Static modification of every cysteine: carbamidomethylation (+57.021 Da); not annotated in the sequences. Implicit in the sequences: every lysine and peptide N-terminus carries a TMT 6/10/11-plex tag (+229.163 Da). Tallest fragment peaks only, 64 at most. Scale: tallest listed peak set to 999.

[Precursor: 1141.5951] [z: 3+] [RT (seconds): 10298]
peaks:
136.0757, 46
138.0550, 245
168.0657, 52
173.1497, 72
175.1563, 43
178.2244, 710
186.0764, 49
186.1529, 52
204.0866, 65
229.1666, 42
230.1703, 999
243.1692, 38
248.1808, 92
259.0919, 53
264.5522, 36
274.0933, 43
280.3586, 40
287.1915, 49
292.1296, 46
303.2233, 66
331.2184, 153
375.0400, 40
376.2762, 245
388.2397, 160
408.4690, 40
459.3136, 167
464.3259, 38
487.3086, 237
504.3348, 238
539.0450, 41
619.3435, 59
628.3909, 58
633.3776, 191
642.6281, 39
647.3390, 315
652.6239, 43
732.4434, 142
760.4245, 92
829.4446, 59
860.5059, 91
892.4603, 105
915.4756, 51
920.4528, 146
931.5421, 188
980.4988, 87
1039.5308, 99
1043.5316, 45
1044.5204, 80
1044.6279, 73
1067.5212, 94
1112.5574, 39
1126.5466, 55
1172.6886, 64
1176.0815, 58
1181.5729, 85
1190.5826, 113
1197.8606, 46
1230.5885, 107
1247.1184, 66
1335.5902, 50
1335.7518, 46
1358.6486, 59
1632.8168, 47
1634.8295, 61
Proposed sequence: TGVCICFYQNKEEYQLAQVEQK
Chance of being right: 99%
Next best: none close
PTMs: only the fixed ones | Molecular formula: C143[13C]12H243N34[15N]3O45S2 | Bond coverage: 19 of 21 | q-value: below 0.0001 | Protein match: Nucleolar RNA helicase 2 (Ddx21, Q9JIK5) | Protein positions: 606-627 | Taxon: Mus musculus | Measured neutral mass: 3421.763 Da
Annotation: 136.0757 (imm Y), 230.1703 (tag ion), 259.0919 (int EE), 292.1296 (int YQ), 303.2233 (a1+), 331.2184 (b1+), 376.2762 (y1+), 388.2397 (b2+), 459.3136 (a3+), 487.3086 (b3+), 504.3348 (y2+), 619.3435 (a4+), 633.3776 (y3+), 647.3390 (b4+), 732.4434 (y4+), 760.4245 (b5+), 860.5059 (y5+), 892.4603 (a6+), 915.4756 (b11++), 920.4528 (b6+), 931.5421 (y6+), 1039.5308 (a7+), 1044.5204 (b13++), 1044.6279 (y7+), 1067.5212 (b7+), 1172.6886 (y8+), 1181.5729 (b15-NH3++), 1230.5885 (b8+), 1335.7518 (y9+), 1358.6486 (b9+)

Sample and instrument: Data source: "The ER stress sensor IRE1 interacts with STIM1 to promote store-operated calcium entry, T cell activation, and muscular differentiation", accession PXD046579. Sample source (organism): Mus musculus. Experimental condition: strain: mouse embryonic fibroblasts; material: cells; medium: 25 mM glucose medium; extract: Fe-NTA phosphopeptide enrichment; mixed genotypes: IRE1 knockout and IRE1 knockout with IRE1-HA re-expression. Proteolysis: trypsin. Recorded with HCD fragmentation (instrument: Orbitrap Fusion Lumos).